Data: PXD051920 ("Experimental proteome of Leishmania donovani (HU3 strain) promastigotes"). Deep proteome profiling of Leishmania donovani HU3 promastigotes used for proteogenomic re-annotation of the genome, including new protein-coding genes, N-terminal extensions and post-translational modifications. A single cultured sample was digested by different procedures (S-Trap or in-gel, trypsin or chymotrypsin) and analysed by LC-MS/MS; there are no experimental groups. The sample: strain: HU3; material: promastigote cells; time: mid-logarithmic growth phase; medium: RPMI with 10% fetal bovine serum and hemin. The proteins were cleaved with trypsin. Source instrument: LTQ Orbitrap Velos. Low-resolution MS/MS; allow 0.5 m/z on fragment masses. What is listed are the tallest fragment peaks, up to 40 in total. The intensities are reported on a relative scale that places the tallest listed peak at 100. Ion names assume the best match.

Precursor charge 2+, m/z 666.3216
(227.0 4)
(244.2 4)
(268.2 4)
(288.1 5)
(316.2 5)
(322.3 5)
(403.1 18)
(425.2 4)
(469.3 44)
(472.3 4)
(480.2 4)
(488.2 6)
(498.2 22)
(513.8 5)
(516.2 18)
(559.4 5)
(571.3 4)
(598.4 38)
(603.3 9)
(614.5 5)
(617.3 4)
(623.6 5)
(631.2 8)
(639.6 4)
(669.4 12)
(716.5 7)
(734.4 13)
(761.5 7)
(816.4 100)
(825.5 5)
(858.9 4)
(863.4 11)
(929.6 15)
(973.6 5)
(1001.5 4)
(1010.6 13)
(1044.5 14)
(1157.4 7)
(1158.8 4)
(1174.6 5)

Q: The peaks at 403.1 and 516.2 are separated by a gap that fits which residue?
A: The spacing comes out at 113.1. That corresponds to leucine or isoleucine (L/I), residue mass 113.1.

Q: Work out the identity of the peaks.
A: 322.3 = y2 +FR, 469.3 = y3 +F, 598.4 = y4 +E, 669.4 = y5 +A, 816.4 = y6 +F, 929.6 = y7 +I, 1044.5 = y8 +D, 288.1 = b3 +SAE, 403.1 = b4 +D, 516.2 = b5 +I, 734.4 = b7 +FA, 863.4 = b8 +E, 1010.6 = b9 +F, 1157.4 = b10 +F, 498.2 = b5-H2O, 716.5 = b7-H2O, 488.2 = a5

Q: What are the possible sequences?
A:
#1 SAEDIFAEFFR 99%

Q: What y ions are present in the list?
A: y2, y3, y4, y5, y6, y7 and y8.

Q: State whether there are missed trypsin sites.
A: None.